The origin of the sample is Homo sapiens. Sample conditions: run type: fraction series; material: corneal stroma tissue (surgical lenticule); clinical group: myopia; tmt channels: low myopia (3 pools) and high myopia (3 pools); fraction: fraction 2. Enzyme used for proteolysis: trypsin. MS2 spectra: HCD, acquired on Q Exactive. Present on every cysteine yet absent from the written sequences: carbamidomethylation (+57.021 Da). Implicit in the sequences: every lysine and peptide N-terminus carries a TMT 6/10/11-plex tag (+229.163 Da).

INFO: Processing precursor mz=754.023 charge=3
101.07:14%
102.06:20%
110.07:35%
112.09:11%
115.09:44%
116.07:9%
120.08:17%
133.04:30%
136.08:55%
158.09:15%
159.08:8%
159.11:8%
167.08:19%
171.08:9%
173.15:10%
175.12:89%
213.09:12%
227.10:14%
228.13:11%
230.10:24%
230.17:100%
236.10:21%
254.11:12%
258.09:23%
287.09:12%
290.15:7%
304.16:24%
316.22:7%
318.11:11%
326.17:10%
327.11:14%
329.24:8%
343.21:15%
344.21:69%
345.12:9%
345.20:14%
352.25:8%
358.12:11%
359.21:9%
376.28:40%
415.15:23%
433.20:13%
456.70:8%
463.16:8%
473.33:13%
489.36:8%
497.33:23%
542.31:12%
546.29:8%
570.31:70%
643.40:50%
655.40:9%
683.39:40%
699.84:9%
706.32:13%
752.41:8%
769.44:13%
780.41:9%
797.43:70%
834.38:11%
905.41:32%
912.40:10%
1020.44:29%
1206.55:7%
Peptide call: NPELNPCSVN(+0.98)AQCIEER
Assignment confidence: very strong
Monoisotopic mass: 2259.0463 Da
Bonds covered: 13 of 16
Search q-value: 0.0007
Observed mass: 2259.047 Da
Ions assigned:
cleaved tag: 230.17
y1: 175.12
b5: 797.43
b3: 570.31
b1: 344.21
b4: 683.39
y7: 905.41
imm(C(cam)): 133.04
y8: 1020.44
y2: 304.16
imm(E): 102.06
y1-NH3: 158.09
internal PCS-H2O: 327.11
imm(Q): 101.07
y5: 706.32
y3: 433.20
a5: 769.44
a3: 542.31
imm(R-NH3): 112.09
y6: 834.38
b5-NH3: 780.41
a4: 655.40
internal PCS: 345.12
y4: 546.29
y10: 1206.55
a1: 316.22